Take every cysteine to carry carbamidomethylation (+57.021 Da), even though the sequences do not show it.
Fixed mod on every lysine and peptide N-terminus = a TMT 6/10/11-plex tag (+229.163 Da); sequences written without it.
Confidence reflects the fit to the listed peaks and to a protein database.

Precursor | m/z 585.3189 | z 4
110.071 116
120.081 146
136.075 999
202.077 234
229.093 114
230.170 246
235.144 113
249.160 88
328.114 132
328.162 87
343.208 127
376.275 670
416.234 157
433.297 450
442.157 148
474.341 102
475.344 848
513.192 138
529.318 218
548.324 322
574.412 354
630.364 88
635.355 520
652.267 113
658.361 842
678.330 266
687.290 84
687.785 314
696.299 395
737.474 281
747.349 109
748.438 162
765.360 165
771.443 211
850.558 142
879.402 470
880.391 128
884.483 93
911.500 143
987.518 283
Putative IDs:
  GELEITDINNVYLSN(deam)GK (99%)
Modifications: deamidation on N15 | Mass error: -0.2 ppm | Explained intensity: 52% | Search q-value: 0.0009 | Precursor neutral mass: 2337.246 Da
Annotated peaks: 136.075 immonium Y; 229.093 int. NN; 230.170 intact tag; 328.162 int. NNV; 376.275 y(1); 416.234 b(2); 433.297 y(2); 529.318 b(3); 548.324 y(3); 630.364 a(4); 635.355 y(4); 658.361 b(4); 748.438 y(5); 771.443 b(5); 911.500 y(6); 987.518 b(7)

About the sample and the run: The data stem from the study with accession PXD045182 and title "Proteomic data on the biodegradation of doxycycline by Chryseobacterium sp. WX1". Sample species: Chryseobacterium sp. P567. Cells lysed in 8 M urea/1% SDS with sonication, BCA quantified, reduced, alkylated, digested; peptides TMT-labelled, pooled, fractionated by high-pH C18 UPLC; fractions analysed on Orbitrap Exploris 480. Sample details: strain: WX1; material: cells; time: 24 h; medium: doxycycline degradation medium. Cleaved with trypsin. Note that the data were acquired on Orbitrap Exploris 480 with HCD fragmentation.